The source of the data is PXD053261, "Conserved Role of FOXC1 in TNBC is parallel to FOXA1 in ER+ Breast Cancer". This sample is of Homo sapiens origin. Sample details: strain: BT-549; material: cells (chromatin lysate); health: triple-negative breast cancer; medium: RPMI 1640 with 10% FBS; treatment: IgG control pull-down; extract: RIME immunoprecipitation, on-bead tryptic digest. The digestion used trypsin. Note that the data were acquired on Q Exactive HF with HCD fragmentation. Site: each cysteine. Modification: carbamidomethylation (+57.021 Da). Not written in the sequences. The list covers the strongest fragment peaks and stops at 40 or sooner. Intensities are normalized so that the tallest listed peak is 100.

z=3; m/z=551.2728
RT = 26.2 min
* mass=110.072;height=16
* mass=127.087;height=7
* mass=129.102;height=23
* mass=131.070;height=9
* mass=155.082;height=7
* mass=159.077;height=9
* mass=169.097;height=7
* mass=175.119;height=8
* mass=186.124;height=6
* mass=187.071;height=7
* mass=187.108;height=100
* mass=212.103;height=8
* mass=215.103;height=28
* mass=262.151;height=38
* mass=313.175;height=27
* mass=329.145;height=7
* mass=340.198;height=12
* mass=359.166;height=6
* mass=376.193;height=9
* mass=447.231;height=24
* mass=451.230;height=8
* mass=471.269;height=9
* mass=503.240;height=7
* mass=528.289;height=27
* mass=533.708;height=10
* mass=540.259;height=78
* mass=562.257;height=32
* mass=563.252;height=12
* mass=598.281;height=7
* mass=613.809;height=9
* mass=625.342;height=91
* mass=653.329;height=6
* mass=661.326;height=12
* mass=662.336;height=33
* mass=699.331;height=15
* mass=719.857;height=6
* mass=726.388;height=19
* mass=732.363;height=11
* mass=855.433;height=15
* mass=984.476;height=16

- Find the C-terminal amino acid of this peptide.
  That is alanine (A).

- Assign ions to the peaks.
  y_2 +PA (187.108); y_4 +QR (471.269); y_5 +G (528.289); y_6 +P (625.342); y_6^2+ (313.175); y_7 +T (726.388); y_8 +E (855.433); y_9 +E (984.476); y_12^2+ +GGK (613.809); y_13^2+ +P (662.336); b_2 +DV (215.103); b_3 +N (329.145); y_2-H2O (169.097); y_13-H2O^2+ (653.329); internal PG-CO (127.087); internal PG (155.082); internal GK (186.124); internal NP (212.103); internal PGGK (340.198); internal PGGKEE (598.281)

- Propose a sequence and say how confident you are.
  1. DVNPGGKEETPGQRPA [confident, 99%]

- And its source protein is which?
  Serine/arginine repetitive matrix protein 2 (SRRM2, Q9UQ35), residues 102 to 117.